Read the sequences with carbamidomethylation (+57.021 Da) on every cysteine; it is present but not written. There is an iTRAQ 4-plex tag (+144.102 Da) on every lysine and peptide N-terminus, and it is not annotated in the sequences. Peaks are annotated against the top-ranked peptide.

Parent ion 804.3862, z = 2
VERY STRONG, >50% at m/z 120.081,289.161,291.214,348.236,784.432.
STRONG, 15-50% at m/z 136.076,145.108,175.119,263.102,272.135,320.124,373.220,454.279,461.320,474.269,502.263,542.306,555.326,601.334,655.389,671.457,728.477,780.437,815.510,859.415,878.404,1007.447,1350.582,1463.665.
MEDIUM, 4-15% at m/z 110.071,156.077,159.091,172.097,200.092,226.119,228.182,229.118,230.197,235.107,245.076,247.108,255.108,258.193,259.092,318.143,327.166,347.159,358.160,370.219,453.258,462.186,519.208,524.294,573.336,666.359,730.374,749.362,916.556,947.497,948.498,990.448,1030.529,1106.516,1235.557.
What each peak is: y1 +R 175.119 | y2 +N 289.161 | y6 749.362 | y7 +E 878.404 | y8 +E 1007.447 | y9 +V 1106.516 | y10 +E 1235.557 | y11 +D 1350.582 | b1 +I 258.193 | b2 +D 373.220 | b3 +E 502.263 | b4 +V 601.334 | b5 +E 730.374 | b6 +E 859.415 | b7 +M 990.448 | y2-NH3 272.135 | a1 230.197 | a3 474.269 | a4 573.336 | internal EVE 358.160 | tag ion 145.108
Sequences that fit:
1. IDEVEEMLTN(+0.98)NR (very strong, 98%)
Matched intensity: 39% | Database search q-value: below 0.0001 | Source protein: NADH dehydrogenase [ubiquinone] iron-sulfur protein 2, mitochondrial (Ndufs2, Q91WD5) | Residues the ladder does not order: L8-N10

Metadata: In terms of species, the sample is from Mus musculus. Sample details: material: sperm; itraq mix: Cmtm4 knockout and wild type. Protease used: trypsin. Note that the instrument was Q Exactive.